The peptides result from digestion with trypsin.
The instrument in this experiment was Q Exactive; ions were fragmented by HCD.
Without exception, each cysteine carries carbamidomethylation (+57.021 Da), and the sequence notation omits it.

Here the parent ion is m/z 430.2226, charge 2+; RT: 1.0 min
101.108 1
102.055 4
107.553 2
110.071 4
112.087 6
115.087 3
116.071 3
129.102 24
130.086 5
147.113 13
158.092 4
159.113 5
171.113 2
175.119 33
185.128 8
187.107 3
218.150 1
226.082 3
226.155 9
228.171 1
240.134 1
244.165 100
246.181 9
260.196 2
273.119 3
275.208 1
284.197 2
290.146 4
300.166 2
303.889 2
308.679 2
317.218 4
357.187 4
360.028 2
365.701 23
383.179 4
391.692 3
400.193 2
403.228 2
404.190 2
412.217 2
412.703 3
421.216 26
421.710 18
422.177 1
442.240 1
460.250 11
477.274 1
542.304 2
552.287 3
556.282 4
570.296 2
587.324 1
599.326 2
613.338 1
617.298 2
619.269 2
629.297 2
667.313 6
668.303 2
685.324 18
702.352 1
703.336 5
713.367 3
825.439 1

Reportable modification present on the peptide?
No, there is none to report.

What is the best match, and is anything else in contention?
{"ENRGLDR": "high, 99%"}

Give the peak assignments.
102.06 is a1; 112.09 is Imm-R-NH3; 158.09 is y1-NH3; 171.11 is int(GL); 175.12 is y1; 226.08 is b2-H2O; 273.12 is y2-NH3; 290.15 is y2; 300.17 is y5-NH3(2+); 308.68 is y5(2+); 357.19 is y6-NH3(2+); 365.70 is y6(2+); 400.19 is b3; 403.23 is y3; 421.22 is prec-H2O(2+); 421.71 is prec-NH3(2+); 442.24 is y4-H2O; 460.25 is y4; 542.30 is a5; 552.29 is b5-H2O; 570.30 is b5; 599.33 is y5-NH3; 667.31 is b6-H2O; 668.30 is b6-NH3; 685.32 is b6; 713.37 is y6-NH3

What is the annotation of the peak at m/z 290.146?
The signal at m/z 290.146 is annotated y2: the last 2 residues (DR), charge 1+.

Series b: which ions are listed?
b3, b5 and b6.

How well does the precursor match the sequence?
The deviation from the calculated m/z of 430.2227 is -0.2 ppm.

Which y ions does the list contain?
y1, y2, y3, y4, y5 and y6.